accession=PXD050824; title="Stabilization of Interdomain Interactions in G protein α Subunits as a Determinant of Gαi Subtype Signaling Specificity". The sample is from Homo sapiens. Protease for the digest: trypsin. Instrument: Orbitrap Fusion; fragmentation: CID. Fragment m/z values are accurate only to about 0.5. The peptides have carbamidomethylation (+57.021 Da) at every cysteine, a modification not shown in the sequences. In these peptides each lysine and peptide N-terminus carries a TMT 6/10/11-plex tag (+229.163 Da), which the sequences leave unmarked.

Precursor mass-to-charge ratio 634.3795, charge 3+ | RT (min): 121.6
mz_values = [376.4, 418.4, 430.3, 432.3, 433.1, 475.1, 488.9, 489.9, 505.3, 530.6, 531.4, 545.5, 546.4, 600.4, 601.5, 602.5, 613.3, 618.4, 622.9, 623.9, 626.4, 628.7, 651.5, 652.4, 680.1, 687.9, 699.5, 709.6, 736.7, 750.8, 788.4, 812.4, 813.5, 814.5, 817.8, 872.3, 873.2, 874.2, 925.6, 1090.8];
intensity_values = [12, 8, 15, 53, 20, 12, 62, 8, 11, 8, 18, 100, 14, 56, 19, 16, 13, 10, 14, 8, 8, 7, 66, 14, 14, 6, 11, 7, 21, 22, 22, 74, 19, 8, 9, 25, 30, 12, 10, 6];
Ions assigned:
  430.3 y4
  432.3 b3(2+)
  488.9 b4(2+)
  545.5 b5(2+)
  600.4 y6
  601.5 y6 M+1
  628.7 p-H2O(3+)
  651.5 b7(2+)
  680.1 b8(2+)
  736.7 b9(2+)
  812.4 y8
  813.5 y8 M+1
  925.6 y9
Top hit: KFEILPDGLPSAR
Match confidence: 0.99
Could also be: none
Chemical formula: C82[13C]8H147N19[15N]2O23 | Error: -1.1 ppm | Matched intensity: 59% | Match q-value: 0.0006 | Taxon: Homo sapiens | Measured neutral mass: 1900.117 Da